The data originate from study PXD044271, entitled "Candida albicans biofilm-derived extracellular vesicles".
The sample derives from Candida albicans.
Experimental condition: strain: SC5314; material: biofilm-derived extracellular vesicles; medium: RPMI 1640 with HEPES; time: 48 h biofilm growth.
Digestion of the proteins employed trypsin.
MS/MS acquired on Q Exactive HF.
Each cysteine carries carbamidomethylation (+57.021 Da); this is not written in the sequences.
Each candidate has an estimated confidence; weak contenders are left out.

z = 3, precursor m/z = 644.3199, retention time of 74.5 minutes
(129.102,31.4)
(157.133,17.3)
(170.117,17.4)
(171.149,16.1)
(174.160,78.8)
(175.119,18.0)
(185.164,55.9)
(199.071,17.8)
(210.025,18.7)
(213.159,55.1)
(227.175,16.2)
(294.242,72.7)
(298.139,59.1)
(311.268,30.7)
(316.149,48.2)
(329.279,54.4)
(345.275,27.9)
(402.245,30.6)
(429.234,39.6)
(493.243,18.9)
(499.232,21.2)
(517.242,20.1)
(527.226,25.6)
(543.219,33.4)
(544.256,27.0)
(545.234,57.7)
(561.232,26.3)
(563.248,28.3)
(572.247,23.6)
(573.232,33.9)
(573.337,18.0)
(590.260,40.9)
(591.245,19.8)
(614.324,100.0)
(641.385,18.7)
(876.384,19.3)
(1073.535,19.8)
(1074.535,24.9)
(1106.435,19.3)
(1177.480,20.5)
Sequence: DTVLIVLADDDM(ox)PDGVAR
P(correct): 99%
PTMs: oxidation on M12
Elemental formula: C81H135N21O31S
Bond coverage: 9 of 17
Organism: Candida albicans
Order not fixed by the main ion series: D1-V3, I5-V6, D11-M12, P13-D14, G15-A17
What each peak is: y1+ +R at 175.119; y4+ +GVA at 402.245; y6+ +PD at 614.324; y8+ +DM(ox) at 876.384; y10+ +DD at 1106.435; y11+ +A at 1177.480; b3+ +DTV at 316.149; b4+ +L at 429.234; b6+ +IV at 641.385; b2-H2O+ at 199.071; b3-H2O+ at 298.139